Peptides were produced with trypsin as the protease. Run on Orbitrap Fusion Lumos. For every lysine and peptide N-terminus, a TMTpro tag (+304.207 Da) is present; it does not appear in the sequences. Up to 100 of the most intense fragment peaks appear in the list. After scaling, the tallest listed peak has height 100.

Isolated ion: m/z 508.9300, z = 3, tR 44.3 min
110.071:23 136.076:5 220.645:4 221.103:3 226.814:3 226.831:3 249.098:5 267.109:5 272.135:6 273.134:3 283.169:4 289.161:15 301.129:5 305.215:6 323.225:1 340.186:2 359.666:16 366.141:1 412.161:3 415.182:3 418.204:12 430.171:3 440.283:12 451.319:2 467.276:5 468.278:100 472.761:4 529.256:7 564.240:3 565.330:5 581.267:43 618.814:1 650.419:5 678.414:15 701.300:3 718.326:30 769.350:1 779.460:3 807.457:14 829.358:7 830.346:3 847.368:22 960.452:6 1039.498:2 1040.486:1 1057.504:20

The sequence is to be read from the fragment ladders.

Neutral mass 1523.768 Da (precursor m/z 508.9300, 3+).

y series | from C-terminus | start H2O + H+ (19.018):
y2 289.161: +270.143 = perhaps N + R (order unknown)
y3 418.204: +129.043 = E
y4 581.267: +163.063 = Y
y5 718.326: +137.059 = H
y6 847.368: +129.042 = E
y7 960.452: +113.084 = L/I
y8 1057.504: +97.052 = P
From: last y ion; to: whole peptide (MH+); difference: 467.27 = Y with the terminal +304.21

b series, N-terminal residue first, counted from a proton (1.007):
b1 468.278: +467.271 = Y with the terminal +304.21
b2 565.330: +97.052 = P
b3 678.414: +113.084 = L/I
b4 807.457: +129.043 = E

Result: YPLEHYE[270.143 Da], incomplete where a mass is shown. Mass does not tell L from I, so L stands for either.

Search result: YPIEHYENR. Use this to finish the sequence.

270.143 = NR (calculated 270.144)
Total: 1523.769 Da calculated, 1523.768 Da from the precursor.

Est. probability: 0.99
Ions assigned:
ion	m/z
b1	468.28
y4	581.27
y5	718.33
H immonium	110.07
y6	847.37
y8	1057.50
y5²⁺	359.67
b3	678.41
y2	289.16
b4	807.46
a1	440.28
y3	418.20
y6-H2O	829.36
y8²⁺	529.26
y2-NH3	272.14
whole tag	305.22
y7	960.45
Y immonium	136.08
a3	650.42
int. EH	267.11
b2	565.33
int. HY	301.13
int. EH-H2O	249.10
b5²⁺	472.76
y4-NH3	564.24
y5-NH3	701.30
y6-H2O²⁺	415.18
int. EHY-H2O	412.16
int. EHY	430.17
int. HY-CO	273.13
a4	779.46
y6-NH3	830.35
int. PIE	340.19
y8-H2O	1039.50
y8-NH3	1040.49
int. PIEHYE	769.35
b7²⁺	618.81